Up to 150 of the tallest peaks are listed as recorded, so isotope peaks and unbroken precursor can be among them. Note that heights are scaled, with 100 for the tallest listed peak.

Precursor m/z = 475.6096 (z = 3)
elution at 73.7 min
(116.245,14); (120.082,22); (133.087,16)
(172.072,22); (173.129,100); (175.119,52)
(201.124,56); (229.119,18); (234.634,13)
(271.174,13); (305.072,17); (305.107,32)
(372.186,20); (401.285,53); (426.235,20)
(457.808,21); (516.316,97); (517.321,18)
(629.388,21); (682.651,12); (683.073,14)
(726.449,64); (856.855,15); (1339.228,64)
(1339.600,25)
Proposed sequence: SLGNVIDPLDIIR (prob. 99%)
Precursor mass error: +2.4 ppm | Backbone bonds with an ion: 7 of 12 | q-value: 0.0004 | Source protein: Valine--tRNA ligase, mitochondrial (SMACR_05409, A0A8S8ZMW2) | Residues: 689-701
Marked peaks: internal GN (172.07), a2 (173.13), y1 (175.12), b2 (201.12), internal ID (229.12), y2-NH3 (271.17), b4 (372.19), y3 (401.29), y4 (516.32), y4 iso1 (517.32), y5 (629.39), y6 (726.45)

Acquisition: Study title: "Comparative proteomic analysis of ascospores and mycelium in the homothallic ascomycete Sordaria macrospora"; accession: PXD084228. Sampled organism(s): Sordaria macrospora. Sample conditions: genotype: wild type; medium: SWG medium. The digest was prepared with trypsin. The instrument in this experiment was Q Exactive HF; ions were fragmented by HCD.